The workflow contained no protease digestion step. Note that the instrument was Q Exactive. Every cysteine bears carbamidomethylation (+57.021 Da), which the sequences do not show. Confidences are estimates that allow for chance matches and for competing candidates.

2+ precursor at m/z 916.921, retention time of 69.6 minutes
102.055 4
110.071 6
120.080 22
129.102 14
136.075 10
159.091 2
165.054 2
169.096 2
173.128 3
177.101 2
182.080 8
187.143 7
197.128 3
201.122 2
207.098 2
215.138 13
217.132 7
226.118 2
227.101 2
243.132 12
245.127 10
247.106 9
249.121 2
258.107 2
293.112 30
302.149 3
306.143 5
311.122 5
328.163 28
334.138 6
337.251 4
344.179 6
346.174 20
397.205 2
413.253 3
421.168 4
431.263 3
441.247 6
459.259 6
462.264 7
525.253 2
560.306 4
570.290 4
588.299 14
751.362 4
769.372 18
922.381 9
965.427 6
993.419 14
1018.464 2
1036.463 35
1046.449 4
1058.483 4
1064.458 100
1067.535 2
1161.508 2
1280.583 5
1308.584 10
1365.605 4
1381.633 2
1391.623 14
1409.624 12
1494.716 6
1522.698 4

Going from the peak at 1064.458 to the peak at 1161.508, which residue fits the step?
The gap amounts to 97.050; the matching residue is proline (P) at residue mass 97.053.

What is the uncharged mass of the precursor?
First m/z − 1.00728, then × 2: 1831.827 Da.

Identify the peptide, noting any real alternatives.
[Acetyl]-SGFSSEERAAPFTLEY
Probability correct: 0.99

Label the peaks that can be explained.
102.055 a1
120.080 imm(F)
136.075 imm(Y)
169.096 internal AP
182.080 y1
187.143 internal TL-CO
197.128 internal TL-H2O
215.138 internal TL
217.132 internal PF-CO
243.132 internal LE
245.127 internal PF
249.121 internal FT
293.112 y2-H2O
306.143 a3
311.122 y2
328.163 internal PFT-H2O
334.138 b3
344.179 internal TLE
346.174 internal PFT
421.168 b4
459.259 internal PFTL
525.253 y4
588.299 internal PFTLE
751.362 y6-H2O
769.372 y6
922.381 b8
965.427 a9
993.419 b9
1036.463 a10
1046.449 b10-H2O
1064.458 b10
1067.535 y9
1161.508 b11
1280.583 a12
1308.584 b12
1381.633 a13
1391.623 b13-H2O
1409.624 b13
1494.716 a14
1522.698 b14

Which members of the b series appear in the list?
b3, b4, b8, b9, b10, b11, b12, b13 and b14.

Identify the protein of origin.
Inorganic pyrophosphatase (Ppa1, Q9D819), residues 2 to 17.

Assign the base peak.
m/z 1064.458 represents b10, namely the first 10 residues (SGFSSEERAA), charge 1+.